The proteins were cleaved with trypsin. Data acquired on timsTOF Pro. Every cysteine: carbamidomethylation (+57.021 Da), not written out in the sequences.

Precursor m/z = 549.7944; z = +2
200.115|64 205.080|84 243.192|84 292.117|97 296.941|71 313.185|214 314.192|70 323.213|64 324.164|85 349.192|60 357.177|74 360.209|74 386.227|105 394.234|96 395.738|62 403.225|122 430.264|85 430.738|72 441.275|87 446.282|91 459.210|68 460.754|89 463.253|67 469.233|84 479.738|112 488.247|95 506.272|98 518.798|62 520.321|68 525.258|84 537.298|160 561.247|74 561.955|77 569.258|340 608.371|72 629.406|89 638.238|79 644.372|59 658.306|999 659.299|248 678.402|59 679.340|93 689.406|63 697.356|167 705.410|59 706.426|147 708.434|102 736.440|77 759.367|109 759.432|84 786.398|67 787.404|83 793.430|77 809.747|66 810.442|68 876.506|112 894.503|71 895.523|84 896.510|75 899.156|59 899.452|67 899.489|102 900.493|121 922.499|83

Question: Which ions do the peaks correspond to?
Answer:
205.08	y2 +DA
292.12	y3 +S
561.25	y6 +PAT
658.31	y7 +P
786.40	y8 +K
899.49	y9 +L
313.19	b3 +AQL
441.28	b4 +K
706.43	b7 +PPA
894.50	b9 +TS
520.32	b5-H2O
689.41	b7-NH3
876.51	b9-H2O
357.18	int(PATS)
569.26	int(PPATSD)

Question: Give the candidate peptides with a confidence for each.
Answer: AQLKPPATSDA
Estimated confidence: 99%

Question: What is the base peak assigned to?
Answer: The ion at m/z 658.306 is y7, corresponding to the last 7 residues (PPATSDA), charge 1+.

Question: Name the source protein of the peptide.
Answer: Integrin subunit alpha 5 (ITGA5, A0AC11BZJ9), residues 1090 to 1100; number of other genes with the same peptide: 1.

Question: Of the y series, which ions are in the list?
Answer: y2, y3, y6, y7, y8 and y9.